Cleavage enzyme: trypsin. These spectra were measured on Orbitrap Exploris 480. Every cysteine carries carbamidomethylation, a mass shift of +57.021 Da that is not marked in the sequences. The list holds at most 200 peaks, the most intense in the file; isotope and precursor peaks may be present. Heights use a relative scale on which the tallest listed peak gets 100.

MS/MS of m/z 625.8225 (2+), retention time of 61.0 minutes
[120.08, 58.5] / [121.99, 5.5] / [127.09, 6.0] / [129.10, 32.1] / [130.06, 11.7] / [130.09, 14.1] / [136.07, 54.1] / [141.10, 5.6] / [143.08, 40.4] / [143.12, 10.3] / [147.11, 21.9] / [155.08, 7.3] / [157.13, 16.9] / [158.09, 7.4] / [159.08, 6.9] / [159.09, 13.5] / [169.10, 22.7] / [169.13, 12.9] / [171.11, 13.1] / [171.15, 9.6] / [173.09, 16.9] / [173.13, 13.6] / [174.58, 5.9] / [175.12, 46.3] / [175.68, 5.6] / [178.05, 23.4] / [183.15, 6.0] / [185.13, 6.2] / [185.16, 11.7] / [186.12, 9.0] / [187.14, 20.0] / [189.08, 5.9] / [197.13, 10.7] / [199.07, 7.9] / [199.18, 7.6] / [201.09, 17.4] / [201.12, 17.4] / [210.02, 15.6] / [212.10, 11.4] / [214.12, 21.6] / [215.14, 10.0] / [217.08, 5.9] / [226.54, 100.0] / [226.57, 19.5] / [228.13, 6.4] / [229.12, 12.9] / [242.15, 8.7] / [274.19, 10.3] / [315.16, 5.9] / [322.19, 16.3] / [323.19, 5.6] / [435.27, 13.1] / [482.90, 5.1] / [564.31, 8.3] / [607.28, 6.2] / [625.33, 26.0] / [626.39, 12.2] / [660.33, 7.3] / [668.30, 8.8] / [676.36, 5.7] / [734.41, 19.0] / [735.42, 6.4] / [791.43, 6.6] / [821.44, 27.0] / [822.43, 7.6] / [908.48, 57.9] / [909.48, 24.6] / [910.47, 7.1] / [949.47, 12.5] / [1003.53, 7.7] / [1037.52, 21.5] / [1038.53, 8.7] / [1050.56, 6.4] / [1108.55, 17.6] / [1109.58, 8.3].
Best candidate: AAAESSGLELFR
Match confidence: 99%
Explained intensity: 35% | Bonds covered: 9 of 11 | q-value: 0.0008 | Measured neutral mass: 1249.630 Da
Ions assigned: F immonium = 120.08, b2 = 143.08, y1-NH3 = 158.09, y1 = 175.12, a3 = 186.12, b3 = 214.12, y2 = 322.19, y2 isotope = 323.19, y3 = 435.27, y4 = 564.31, y6 = 734.41, y6 isotope = 735.42, y7 = 821.44, y8 = 908.48, y8 isotope = 909.48, y9 = 1037.52, y9 isotope = 1038.53, y10 = 1108.55